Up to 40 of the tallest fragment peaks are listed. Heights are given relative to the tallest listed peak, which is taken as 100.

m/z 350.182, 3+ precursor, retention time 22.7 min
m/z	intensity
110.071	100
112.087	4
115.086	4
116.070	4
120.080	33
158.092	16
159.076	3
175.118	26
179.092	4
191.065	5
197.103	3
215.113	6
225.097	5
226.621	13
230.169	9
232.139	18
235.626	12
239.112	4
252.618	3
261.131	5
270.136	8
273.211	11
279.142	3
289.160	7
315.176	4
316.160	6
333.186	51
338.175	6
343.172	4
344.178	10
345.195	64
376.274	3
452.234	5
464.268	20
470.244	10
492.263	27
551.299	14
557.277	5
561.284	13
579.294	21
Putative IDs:
- (+229.16)-DFSHTGR (99%)
Elemental formula: C42[13C]4H70N13[15N]O14; Matched intensity: 90%; From protein: DNA replication licensing factor MCM4 (Mcm4, P49717); Protein positions: 490-496; Organism: Mus musculus
Peak labels: 110.071 (imm(H)) | 345.195 (b1) | 333.186 (y3) | 120.080 (imm(F)) | 492.263 (b2) | 175.118 (y1) | 579.294 (b3) | 464.268 (a2) | 232.139 (y2) | 158.092 (y1-NH3) | 551.299 (a3) | 226.621 (y4-H2O^2) | 561.284 (b3-H2O) | 235.626 (y4^2) | 344.178 (p-H2O^3) | 470.244 (y4) | 230.169 (tag ion) | 270.136 (y5-H2O^2) | 215.113 (y2-NH3) | 316.160 (y3-NH3) | 452.234 (y4-H2O) | 557.277 (y5) | 225.097 (SH internal) | 239.112 (HT internal) | 315.176 (y3-H2O) | 112.087 (imm(R-NH3)) | 159.076 (TG internal) | 279.142 (y5^2) | 197.103 (SH-CO internal)

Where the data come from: The sample is from Mus musculus. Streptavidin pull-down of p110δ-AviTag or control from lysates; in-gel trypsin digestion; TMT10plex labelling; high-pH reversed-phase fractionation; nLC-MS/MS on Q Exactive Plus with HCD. Sample conditions: material: CD4+ T cell blasts; extract: streptavidin affinity purification; mixed: p110δ-AviTag vs control pull-down, unstimulated vs TCR-stimulated. Digest: trypsin. Recorded with HCD fragmentation (instrument: Q Exactive Plus).